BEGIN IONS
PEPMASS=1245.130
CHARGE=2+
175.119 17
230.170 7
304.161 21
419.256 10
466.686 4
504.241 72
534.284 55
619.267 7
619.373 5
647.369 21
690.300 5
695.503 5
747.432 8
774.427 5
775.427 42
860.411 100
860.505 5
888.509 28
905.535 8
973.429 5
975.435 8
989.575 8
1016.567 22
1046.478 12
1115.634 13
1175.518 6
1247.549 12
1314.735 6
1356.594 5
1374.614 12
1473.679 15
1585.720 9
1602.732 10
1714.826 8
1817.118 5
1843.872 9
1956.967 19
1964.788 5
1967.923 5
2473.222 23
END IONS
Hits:
1. (+304.21)-NDLQLQVQAEADGLADAEER	99%
Modified residues: a TMTpro tag on the N-terminus | Monoisotopic mass: 2488.2366 Da | Share of listed intensity explained: 77% | Bonds covered: 16 of 19 | Protein match: Myosin-4 (Myh4, Q5SX39) | Residues: 889-908 | Taxon: Mus musculus | Precursor neutral mass: 2488.245 Da
Interpreted peaks:
y1	175.119
y2	304.161
b1	419.256
y4	504.241
b2	534.284
y5	619.267
a3	619.373
b3	647.369
y6	690.300
a4	747.432
b4	775.427
y8	860.411
b5	888.509
y9	975.435
b6	1016.567
y10	1046.478
b7	1115.634
y11	1175.518
b9	1314.735
y13-H2O	1356.594
y13	1374.614
y14	1473.679
y16	1714.826

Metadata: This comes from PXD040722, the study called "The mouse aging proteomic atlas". Sample organism: Mus musculus. Conditions of this sample: strain: C57BL/6J; genotype: wild type; mixed in run: ages 6, 15, 24 and 30 months. The proteins underwent trypsin digestion. What were the spectra measured on? Orbitrap Fusion Lumos.